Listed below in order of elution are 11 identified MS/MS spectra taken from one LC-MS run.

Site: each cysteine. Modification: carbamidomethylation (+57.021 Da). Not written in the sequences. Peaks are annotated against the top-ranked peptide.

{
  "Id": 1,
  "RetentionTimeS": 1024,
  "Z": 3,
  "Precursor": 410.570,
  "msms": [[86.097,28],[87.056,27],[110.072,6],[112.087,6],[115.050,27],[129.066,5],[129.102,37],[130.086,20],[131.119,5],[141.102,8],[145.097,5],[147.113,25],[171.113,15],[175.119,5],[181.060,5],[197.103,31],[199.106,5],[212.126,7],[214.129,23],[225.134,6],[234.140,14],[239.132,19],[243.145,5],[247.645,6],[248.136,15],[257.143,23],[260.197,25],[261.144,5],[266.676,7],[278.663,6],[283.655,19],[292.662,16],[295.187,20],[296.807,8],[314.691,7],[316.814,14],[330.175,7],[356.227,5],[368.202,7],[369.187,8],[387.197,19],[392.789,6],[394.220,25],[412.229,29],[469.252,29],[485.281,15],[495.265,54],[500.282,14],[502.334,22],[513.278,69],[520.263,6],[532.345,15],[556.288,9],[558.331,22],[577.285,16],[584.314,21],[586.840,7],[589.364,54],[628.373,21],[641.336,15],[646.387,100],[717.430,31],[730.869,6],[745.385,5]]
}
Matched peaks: y1 +K at 147.113; y2 +I at 260.197; y3 +K[GG] at 502.334; y4 +S at 589.364; y4++ at 295.187; y5 +G at 646.387; y6 +A at 717.430; y10++ at 586.840; b2 +GR at 214.129; b4 +PT at 412.229; b5 +T at 513.278; b5++ at 257.143; b6 +A at 584.314; b6++ at 292.662; b7 +G at 641.336; y1-H2O at 129.102; y1-NH3 at 130.086; y5-H2O at 628.373; y5-H2O++ at 314.691; y9-NH3++ at 500.282; b2-NH3 at 197.103; b4-H2O at 394.220; b5-H2O at 495.265; b5-H2O++ at 248.136; b6-H2O++ at 283.655; a5 at 485.281; AG internal at 129.066; PT-CO internal at 171.113; PT internal at 199.106; SK[GG] internal at 330.175; K[GG]I internal at 356.227; GSK[GG]-H2O internal at 369.187; GSK[GG] internal at 387.197; imm(L/I) at 86.097; imm(R-NH3) at 112.087
Suggested sequence: GRPTTAGSK[GG]IK
Est. probability: 0.99
PTMs: a diglycine remnant of ubiquitin on K9
Formula: C51H92N18O17
Monoisotopic mass: 1228.6888 Da
Matched intensity: 73%
Bonds covered: 9 of 10
Observed mass: 1228.688 Da

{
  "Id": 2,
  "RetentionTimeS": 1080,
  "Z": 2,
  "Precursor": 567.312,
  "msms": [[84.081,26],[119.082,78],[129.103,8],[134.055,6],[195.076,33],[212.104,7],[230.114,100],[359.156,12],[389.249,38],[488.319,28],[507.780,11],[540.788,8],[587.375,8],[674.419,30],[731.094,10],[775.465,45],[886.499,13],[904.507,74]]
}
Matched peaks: y2 +K[GG]K at 389.249; y3 +V at 488.319; y5 +SV at 674.419; y6 +T at 775.465; y7 +E at 904.507; b2 +TQ at 230.114; b3 +E at 359.156; y1-H2O at 129.103; y7-H2O at 886.499; y8-H2O++ at 507.780; b2-H2O at 212.104; imm(K-NH3) at 84.081
Suggested sequence: TQETSVVK[GG]K
Est. probability: 0.95
PTMs: a diglycine remnant of ubiquitin on K8
Formula: C47H84N14O18
Monoisotopic mass: 1132.6088 Da
Matched intensity: 73%
Bonds covered: 5 of 8
Observed mass: 1132.609 Da

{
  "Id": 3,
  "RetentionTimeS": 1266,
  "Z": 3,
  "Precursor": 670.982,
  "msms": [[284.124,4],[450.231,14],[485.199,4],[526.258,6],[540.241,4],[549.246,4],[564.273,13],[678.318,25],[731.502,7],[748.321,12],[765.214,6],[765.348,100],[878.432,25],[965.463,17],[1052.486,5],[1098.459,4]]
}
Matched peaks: y4 at 450.231; y5 +N at 564.273; y6 +N at 678.318; y7 +S at 765.348; y8 +I at 878.432; y9 +S at 965.463; y7-NH3 at 748.321; b3-H2O at 284.124; b4-H2O at 526.258
Suggested sequence: EATK[GG]AETNSSISNNSTSR
Est. probability: 0.90
PTMs: a diglycine remnant of ubiquitin on K4
Formula: C77H131N27O36
Monoisotopic mass: 2009.9250 Da
Matched intensity: 87%
Bonds covered: 6 of 17
Observed mass: 2009.924 Da

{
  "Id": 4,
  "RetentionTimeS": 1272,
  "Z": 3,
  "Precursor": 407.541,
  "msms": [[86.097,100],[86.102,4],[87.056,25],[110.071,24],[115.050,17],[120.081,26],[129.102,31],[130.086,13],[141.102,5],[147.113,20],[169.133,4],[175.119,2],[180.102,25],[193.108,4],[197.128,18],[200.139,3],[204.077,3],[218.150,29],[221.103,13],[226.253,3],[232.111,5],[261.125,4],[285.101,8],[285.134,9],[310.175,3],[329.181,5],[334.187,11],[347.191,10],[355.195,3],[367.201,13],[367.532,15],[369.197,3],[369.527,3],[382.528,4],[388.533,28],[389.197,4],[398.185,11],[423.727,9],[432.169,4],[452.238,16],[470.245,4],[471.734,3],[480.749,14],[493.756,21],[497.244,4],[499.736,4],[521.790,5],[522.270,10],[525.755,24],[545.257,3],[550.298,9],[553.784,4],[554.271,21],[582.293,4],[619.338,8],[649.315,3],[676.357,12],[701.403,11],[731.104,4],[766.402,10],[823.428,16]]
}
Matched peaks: y1 +K at 147.113; y2 +A at 218.150; y3 +E at 347.191; y5 +SK[GG] at 676.357; y6 +F at 823.428; y7++ +H at 480.749; y8++ +M[Oxidation] at 554.271; b2 +LM[Oxidation] at 261.125; b3 +H at 398.185; b4 +F at 545.257; y1-H2O at 129.102; y1-NH3 at 130.086; y2-H2O at 200.139; y3-H2O at 329.181; y8-CH4SO++ at 522.270; b2-CH4SO at 197.128; b3-CH4SO at 334.187; M[Oxidation]H internal at 285.101; HF internal at 285.134; M[Oxidation]HF internal at 432.169; imm(L/I) at 86.097; imm(H) at 110.071; imm(F) at 120.081
Suggested sequence: LM[Oxidation]HFSK[GG]EAK
Est. probability: 0.99
PTMs: oxidation on M2 and a diglycine remnant of ubiquitin on K6
Formula: C53H85N15O16S
Monoisotopic mass: 1219.6019 Da
Matched intensity: 55%
Bonds covered: 7 of 8
Observed mass: 1219.601 Da

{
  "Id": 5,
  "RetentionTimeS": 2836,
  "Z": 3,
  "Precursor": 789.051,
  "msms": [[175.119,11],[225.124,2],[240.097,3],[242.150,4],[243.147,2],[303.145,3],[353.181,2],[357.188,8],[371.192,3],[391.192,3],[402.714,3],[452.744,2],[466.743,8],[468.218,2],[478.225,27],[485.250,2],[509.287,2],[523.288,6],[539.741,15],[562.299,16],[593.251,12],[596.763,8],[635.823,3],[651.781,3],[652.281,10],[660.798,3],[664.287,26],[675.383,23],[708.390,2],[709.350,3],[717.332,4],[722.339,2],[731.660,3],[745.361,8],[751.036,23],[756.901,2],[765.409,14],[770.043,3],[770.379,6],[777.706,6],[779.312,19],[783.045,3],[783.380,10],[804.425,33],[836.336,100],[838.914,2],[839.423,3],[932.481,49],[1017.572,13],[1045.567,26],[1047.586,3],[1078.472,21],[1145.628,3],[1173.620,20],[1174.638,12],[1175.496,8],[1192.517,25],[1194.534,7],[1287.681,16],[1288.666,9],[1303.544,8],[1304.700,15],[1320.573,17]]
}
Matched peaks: y1 +R at 175.119; y3 +SE at 391.192; y4 +S at 478.225; y5 +D at 593.251; y6 +A at 664.287; y7 +D at 779.312; y8 +G at 836.336; y9 +K[GG] at 1078.472; y9++ at 539.741; y10 +N at 1192.517; y10++ at 596.763; y11 +Q at 1320.573; y11++ at 660.798; y12++ +L at 717.332; b4 at 562.299; b5 +L at 675.383; b6 +E at 804.425; b6++ at 402.714; b7 +Q at 932.481; b7++ at 466.743; b8 +L at 1045.567; b8++ at 523.288; b9 +Q at 1173.620; b10 +N at 1287.681; b11++ +K[GG] at 765.409; y10-NH3 at 1175.496; y11-NH3 at 1303.544; y11-H2O++ at 651.781; y11-NH3++ at 652.281; b2-NH3 at 303.145; b10-NH3++ at 635.823; b11-NH3++ at 756.901; a8 at 1017.572; a9 at 1145.628; prec-H2O+++ at 783.045; prec-NH3+++ at 783.380; QL internal at 242.150; LEQ-H2O internal at 353.181; NK[GG] internal at 357.188; LEQ internal at 371.192
Suggested sequence: YREILEQLQNK[GG]GDADSSER
Est. probability: 0.99
PTMs: a diglycine remnant of ubiquitin on K11
Formula: C97H157N31O38
Monoisotopic mass: 2364.1306 Da
Matched intensity: 83%
Bonds covered: 14 of 18
Observed mass: 2364.131 Da

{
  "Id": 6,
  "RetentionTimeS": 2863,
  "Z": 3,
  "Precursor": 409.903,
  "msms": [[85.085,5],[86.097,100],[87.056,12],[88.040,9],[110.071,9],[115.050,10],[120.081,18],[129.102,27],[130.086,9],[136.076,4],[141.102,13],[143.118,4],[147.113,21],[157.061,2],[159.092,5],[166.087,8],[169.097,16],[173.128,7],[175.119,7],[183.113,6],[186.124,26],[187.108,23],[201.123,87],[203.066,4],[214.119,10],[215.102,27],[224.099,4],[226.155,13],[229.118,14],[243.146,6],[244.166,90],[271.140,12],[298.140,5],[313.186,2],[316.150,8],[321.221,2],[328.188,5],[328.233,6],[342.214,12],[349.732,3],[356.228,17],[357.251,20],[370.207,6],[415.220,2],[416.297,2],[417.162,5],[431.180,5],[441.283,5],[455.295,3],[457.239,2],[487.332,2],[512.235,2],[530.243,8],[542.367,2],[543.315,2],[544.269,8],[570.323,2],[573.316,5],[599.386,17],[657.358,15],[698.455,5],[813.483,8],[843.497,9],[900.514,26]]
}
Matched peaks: y1 +K at 147.113; y2 +P at 244.166; y3 +I at 357.251; y4 +K[GG] at 599.386; y5 +V at 698.455; y5++ at 349.732; y6 +D at 813.483; y7 +S at 900.514; b2 +VD at 215.102; b3 +I at 328.188; b4 +S at 415.220; b5 +D at 530.243; y1-H2O at 129.102; y1-NH3 at 130.086; y2-H2O at 226.155; b5-H2O at 512.235; a2 at 187.108; IS-CO internal at 173.128; IS-H2O internal at 183.113; IS internal at 201.123; SD internal at 203.066; DI internal at 229.118; DIS-H2O internal at 298.140; DIS internal at 316.150; K[GG]I-CO internal at 328.233; VK[GG] internal at 342.214; K[GG]I internal at 356.228; DISD internal at 431.180; VK[GG]I internal at 455.295; DVK[GG] internal at 457.239; SDVK[GG] internal at 544.269; DVK[GG]I internal at 570.323; imm(L/I) at 86.097; imm(D) at 88.040
Suggested sequence: VDISDVK[GG]IPK
Est. probability: 0.99
PTMs: a diglycine remnant of ubiquitin on K7
Formula: C54H94N14O18
Monoisotopic mass: 1226.6871 Da
Matched intensity: 73%
Bonds covered: 8 of 9
Observed mass: 1226.687 Da

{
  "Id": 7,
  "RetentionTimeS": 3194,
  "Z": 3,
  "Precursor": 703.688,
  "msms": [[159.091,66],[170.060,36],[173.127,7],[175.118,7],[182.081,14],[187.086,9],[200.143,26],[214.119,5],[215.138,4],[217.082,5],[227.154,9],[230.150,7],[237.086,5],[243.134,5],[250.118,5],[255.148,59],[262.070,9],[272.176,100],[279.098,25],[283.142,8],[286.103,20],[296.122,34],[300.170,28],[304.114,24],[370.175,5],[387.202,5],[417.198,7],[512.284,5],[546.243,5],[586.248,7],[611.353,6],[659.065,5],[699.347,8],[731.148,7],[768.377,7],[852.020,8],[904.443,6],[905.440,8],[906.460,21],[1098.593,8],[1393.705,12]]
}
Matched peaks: y1 +Y at 182.081; y2 +N at 296.122; y7 at 906.460; y11 at 1393.705; y15++ at 905.440; b2 +WL at 300.170; b3 +S at 387.202; y2-NH3 at 279.098; a2 at 272.176; VN internal at 214.119; EI-CO internal at 215.138; SE internal at 217.082; TK internal at 230.150; EI internal at 243.134; SSE-H2O internal at 286.103; SSE internal at 304.114; LSSE internal at 417.198; PAK[GG]T internal at 512.284; PAK[GG]TV internal at 611.353; imm(W) at 159.091
Suggested sequence: WLSSEIEETKPAK[GG]TVNY
Est. probability: 0.90
PTMs: a diglycine remnant of ubiquitin on K13
Formula: C94H145N23O32
Monoisotopic mass: 2108.0426 Da
Matched intensity: 62%
Bonds covered: 6 of 16
Observed mass: 2108.042 Da

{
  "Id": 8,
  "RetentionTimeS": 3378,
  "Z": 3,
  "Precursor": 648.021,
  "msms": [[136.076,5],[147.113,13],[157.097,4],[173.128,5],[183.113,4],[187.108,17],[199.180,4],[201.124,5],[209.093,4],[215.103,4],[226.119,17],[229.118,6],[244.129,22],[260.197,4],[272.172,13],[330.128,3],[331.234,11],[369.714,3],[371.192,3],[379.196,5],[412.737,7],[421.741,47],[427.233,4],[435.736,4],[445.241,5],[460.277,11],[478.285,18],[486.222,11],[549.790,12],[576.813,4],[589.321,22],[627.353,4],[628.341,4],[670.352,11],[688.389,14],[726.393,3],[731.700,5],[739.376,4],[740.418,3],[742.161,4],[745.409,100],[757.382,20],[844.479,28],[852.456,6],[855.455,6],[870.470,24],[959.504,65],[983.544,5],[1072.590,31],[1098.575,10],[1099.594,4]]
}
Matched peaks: y1 +K at 147.113; y2 +I at 260.197; y3 +A at 331.234; y4 +E at 460.277; y5 +E at 589.321; y6 +V at 688.389; y7 +G at 745.409; y8 +V at 844.479; y9 +D at 959.504; y10 +L at 1072.590; b2 +KD at 244.129; b5 +PSK[GG] at 670.352; b6 +S at 757.382; b6++ at 379.196; b7 +I at 870.470; b7++ at 435.736; b8 +L at 983.544; b9 +D at 1098.575; b9++ at 549.790; y12-NH3++ at 628.341; b2-H2O at 226.119; b6-H2O at 739.376; b7-H2O at 852.456; VG internal at 157.097; SI-CO internal at 173.128; SI-H2O internal at 183.113; DV-CO internal at 187.108; SI internal at 201.124; DV internal at 215.103; LD internal at 229.118; EEA internal at 330.128; DVGV internal at 371.192; PSK[GG] internal at 427.233
Suggested sequence: KDPSK[GG]SILDVGVEEAIK
Est. probability: 0.99
PTMs: a diglycine remnant of ubiquitin on K5
Formula: C84H144N22O30
Monoisotopic mass: 1941.0419 Da
Matched intensity: 77%
Bonds covered: 13 of 16
Observed mass: 1941.041 Da

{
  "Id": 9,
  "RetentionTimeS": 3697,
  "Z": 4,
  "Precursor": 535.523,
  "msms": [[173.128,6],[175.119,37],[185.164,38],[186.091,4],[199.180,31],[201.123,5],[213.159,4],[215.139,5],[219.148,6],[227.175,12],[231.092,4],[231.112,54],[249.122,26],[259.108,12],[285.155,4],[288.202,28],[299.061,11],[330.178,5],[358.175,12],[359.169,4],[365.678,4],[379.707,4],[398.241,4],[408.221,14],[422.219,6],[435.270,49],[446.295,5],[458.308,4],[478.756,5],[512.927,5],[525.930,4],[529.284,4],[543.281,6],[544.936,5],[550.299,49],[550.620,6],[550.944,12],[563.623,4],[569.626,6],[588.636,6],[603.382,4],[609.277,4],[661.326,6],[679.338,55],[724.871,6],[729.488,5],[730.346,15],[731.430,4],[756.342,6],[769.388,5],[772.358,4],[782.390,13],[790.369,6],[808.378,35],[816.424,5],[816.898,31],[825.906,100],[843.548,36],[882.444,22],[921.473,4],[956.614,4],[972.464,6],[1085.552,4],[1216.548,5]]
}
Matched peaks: y1 +R at 175.119; y2 +I at 288.202; y3 +F at 435.270; y4 +D at 550.299; y5 +E at 679.338; y6 +E at 808.378; y7 +L at 921.473; y10++ +RK[GG]E at 724.871; y11++ +D at 782.390; y12++ +S at 825.906; y12+++ at 550.944; y13++ +I at 882.444; y13+++ at 588.636; y5-H2O at 661.326; y6-H2O at 790.369; y12-H2O++ at 816.898; b2-H2O at 259.108; b3-H2O at 358.175; a2 at 249.122; IS-CO internal at 173.128; VI-CO internal at 185.164; IS internal at 201.123; VI internal at 213.159; SDR internal at 359.169
Suggested sequence: EFVISDRK[GG]ELEEDFIR
Est. probability: 0.99
PTMs: a diglycine remnant of ubiquitin on K8
Formula: C94H147N25O32
Monoisotopic mass: 2138.0644 Da
Matched intensity: 63%
Bonds covered: 11 of 15
Observed mass: 2138.063 Da

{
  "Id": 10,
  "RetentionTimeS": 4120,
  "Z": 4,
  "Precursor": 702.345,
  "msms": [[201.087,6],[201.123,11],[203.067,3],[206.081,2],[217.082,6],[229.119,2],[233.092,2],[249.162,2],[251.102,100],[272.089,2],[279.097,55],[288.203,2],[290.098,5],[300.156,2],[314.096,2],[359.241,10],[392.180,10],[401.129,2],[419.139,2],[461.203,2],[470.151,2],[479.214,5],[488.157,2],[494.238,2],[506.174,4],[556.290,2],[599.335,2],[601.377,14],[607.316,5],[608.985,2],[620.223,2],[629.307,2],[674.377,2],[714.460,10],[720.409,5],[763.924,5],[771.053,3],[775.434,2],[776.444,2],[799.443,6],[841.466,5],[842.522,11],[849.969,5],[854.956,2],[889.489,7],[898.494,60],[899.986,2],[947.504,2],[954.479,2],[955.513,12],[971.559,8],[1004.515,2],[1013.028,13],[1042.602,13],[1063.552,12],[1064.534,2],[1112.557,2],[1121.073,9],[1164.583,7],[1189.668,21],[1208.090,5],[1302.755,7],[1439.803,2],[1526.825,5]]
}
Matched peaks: y2 +LR at 288.203; y3 +A at 359.241; y4 +K[GG] at 601.377; y5 +L at 714.460; y6 +Q at 842.522; y7 +E at 971.559; y8 +A at 1042.602; y9 +F at 1189.668; y10 +L at 1302.755; y11 +H at 1439.803; y11++ at 720.409; y12 +S at 1526.825; y12++ at 763.924; y13++ +A at 799.443; y14++ +T at 849.969; y15++ +P at 898.494; y15+++ at 599.335; y16++ +N at 955.513; y17++ +D at 1013.028; y18++ +T at 1063.552; y19++ +D at 1121.073; y20++ +S at 1164.583; y21++ +S at 1208.090; b2 +DY at 279.097; b3 +L at 392.180; b4 +S at 479.214; y15-H2O++ at 889.489; y17-NH3++ at 1004.515; y19-NH3++ at 1112.557; b4-H2O at 461.203; a2 at 251.102; AE internal at 201.087; LS internal at 201.123; SD internal at 203.067; DT internal at 217.082; SSD-H2O internal at 272.089; SSD internal at 290.098; SDTD internal at 419.139; PTASH internal at 494.238; PTASHL internal at 607.316
Suggested sequence: DYLSSDTDNPTASHLFAEQLK[GG]ALR
Est. probability: 0.99
PTMs: a diglycine remnant of ubiquitin on K21
Formula: C121H188N34O43
Monoisotopic mass: 2805.3570 Da
Matched intensity: 90%
Bonds covered: 21 of 23
Observed mass: 2805.351 Da

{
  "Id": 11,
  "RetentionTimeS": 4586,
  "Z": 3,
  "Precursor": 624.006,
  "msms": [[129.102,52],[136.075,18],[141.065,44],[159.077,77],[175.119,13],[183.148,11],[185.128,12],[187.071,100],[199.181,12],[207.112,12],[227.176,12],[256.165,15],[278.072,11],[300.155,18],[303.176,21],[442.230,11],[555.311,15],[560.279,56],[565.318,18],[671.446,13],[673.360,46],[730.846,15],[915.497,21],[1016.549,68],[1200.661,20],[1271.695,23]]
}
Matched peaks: y1 +R at 175.119; y2 +Q at 303.176; y4 +QE at 560.279; y5 +L at 673.360; y6 +K[GG] at 915.497; y7 +T at 1016.549; y8++ +L at 565.318; y9 +A at 1200.661; y10 +A at 1271.695; b2 +GE at 187.071; a2 at 159.077; LA internal at 185.128; IL-CO internal at 199.181; IL internal at 227.176; LAA internal at 256.165; ADI internal at 300.155
Suggested sequence: GEADILAALTK[GG]LQEQR
Est. probability: 0.99
PTMs: a diglycine remnant of ubiquitin on K11
Formula: C79H136N24O28
Monoisotopic mass: 1868.9956 Da
Matched intensity: 72%
Bonds covered: 10 of 15
Observed mass: 1868.996 Da

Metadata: Sample origin: Mus musculus. Sample details: material: macrophages; treatment: lipopolysaccharide; extract: K-ε-GG ubiquitin remnant peptide enrichment. Digestion of the proteins employed trypsin. Spectra were recorded on Q Exactive using HCD fragmentation.